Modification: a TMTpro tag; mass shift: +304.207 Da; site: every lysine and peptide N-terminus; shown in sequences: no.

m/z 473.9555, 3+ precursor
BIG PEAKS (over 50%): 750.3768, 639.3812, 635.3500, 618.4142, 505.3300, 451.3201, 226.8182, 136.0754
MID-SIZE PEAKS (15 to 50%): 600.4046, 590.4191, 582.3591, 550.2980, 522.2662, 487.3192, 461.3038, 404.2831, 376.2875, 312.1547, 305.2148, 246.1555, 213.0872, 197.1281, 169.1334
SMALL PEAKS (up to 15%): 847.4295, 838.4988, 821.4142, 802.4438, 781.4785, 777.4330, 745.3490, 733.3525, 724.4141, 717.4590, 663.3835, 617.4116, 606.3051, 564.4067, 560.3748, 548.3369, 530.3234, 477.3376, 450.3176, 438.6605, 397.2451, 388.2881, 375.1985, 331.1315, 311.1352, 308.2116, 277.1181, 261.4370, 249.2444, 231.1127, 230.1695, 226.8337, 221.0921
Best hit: VTIYGMK
Chance of being right: 99%
Elemental formula: C53[13C]14H112N10[15N]4O16S | Calculated mass: 1418.8453 Da | Precursor error: -0.4 ppm | Matched intensity: 50% | Cleavages seen: 6 of 6 | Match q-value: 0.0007 | Species: Bdellovibrio bacteriovorus | Precursor neutral mass: 1418.845 Da
Fragment annotation: 451.3201 y(1); 582.3591 y(2); 639.3812 y(3); 802.4438 y(4); 404.2831 b(1); 505.3300 b(2); 618.4142 b(3); 781.4785 b(4); 838.4988 b(5); 487.3192 b(2)-H2O; 600.4046 b(3)-H2O; 376.2875 a(1); 477.3376 a(2); 590.4191 a(3); 221.0921 int(YG); 136.0754 immonium Y; 305.2148 whole tag

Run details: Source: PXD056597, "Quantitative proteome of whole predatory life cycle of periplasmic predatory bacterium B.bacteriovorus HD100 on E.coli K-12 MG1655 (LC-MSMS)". Material from Bdellovibrio bacteriovorus HD100 was analysed. Experimental condition: strain: HD100 and K-12 MG1655; material: cell pellet; genotype: wild type; medium: Ca/HEPES buffer. The proteins underwent trypsin digestion. Acquisition instrument: Orbitrap Fusion Lumos.